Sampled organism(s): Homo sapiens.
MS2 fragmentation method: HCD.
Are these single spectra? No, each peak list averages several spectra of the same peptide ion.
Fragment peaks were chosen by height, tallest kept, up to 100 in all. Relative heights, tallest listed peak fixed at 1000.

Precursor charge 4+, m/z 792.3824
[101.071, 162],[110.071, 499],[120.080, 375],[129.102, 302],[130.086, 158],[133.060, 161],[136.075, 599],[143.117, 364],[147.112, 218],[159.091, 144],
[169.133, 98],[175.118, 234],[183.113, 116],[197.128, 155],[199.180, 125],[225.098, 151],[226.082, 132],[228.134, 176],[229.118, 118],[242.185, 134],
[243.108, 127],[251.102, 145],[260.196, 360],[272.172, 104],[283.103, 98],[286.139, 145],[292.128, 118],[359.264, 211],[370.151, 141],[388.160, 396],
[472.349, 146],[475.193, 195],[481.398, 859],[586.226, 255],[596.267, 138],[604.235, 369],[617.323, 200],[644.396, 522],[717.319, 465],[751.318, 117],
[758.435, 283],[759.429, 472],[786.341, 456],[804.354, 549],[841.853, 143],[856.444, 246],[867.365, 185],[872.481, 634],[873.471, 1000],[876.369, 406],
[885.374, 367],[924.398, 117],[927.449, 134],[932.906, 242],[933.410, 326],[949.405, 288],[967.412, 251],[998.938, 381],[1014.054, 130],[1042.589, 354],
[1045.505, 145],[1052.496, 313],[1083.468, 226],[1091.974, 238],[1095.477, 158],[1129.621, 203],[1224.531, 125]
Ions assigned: 147.112 y1, 260.196 y2, 359.264 y3, 472.349 y4, 644.396 y6, 758.435 y7, 872.481 y8, 1042.589 y10, 251.102 b2, 388.160 b3, 475.193 b4, 604.235 b5, 717.319 b6, 804.354 b7, 967.412 b8, 1095.477 b9, 841.853 b14++, 885.374 b15++, 998.938 b17++, 129.102 y1-H2O, 130.086 y1-NH3, 242.185 y2-H2O, 370.151 b3-H2O, 586.226 b5-H2O, 786.341 b7-H2O, 949.405 b8-H2O, 876.369 b15-H2O++, 932.906 b16-H2O++, 933.410 b16-NH3++, 225.098 int. HS, 228.134 int. IN, 229.118 int. DL, 243.108 int. NQ, 286.139 int. GDL, 292.128 int. YQ, 101.071 Q immonium, 110.071 H immonium, 120.080 F immonium, 136.075 Y immonium
Call: SYHSELSYQESFHSSINQGLNNGDLVLK
Est. probability: 99%
Mods: none; Matched intensity: 63%; Bonds covered: 19 of 27; Protein match: V-set and immunoglobulin domain-containing protein 8 (VSIG8, P0DPA2); Order not fixed by the main ion series: S1-Y2, E10-S14, I16-N17, G19-L20, G23-D24